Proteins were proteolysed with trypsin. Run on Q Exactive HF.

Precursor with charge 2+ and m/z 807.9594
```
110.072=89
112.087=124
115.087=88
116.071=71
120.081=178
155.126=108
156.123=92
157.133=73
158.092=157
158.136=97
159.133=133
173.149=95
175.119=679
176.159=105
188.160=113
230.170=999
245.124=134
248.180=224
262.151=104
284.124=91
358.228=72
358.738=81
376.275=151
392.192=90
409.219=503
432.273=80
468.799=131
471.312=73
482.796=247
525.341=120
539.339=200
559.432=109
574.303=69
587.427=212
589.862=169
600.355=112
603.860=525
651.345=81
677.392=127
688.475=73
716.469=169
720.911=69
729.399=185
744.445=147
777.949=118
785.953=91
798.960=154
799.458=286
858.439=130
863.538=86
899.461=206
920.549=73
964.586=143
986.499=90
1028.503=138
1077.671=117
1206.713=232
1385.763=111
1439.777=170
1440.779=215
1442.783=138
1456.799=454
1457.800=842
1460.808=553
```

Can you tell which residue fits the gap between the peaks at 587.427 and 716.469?
Delta = 129.042; match: glutamate (E) (residue mass 129.043).

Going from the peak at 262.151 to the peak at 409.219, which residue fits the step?
The separation is 147.068, consistent with phenylalanine (F) at residue mass 147.068.

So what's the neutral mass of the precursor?
1613.904 Da, where the mass equals 2 times (m/z − 1.00728).

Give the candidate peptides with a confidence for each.
- (+229.16)-K(+229.16)EFTLEFSR - 0.99

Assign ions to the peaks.
y1 175.12
y2 262.15
y3 409.22
y5 651.35
y7 899.46
y8 1028.50
b1 587.43
b2 716.47
b3 863.54
b4 964.59
b4++ 482.80
b5 1077.67
b5++ 539.34
b6 1206.71
b6++ 603.86
b7++ 677.39
b8++ 720.91
y1-NH3 158.09
y2-NH3 245.12
y3-NH3 392.19
a1 559.43
a2 688.48
precursor-H2O++ 798.96
precursor-NH3++ 799.46
Imm-R-NH3 112.09
Imm-F 120.08
intact tag 230.17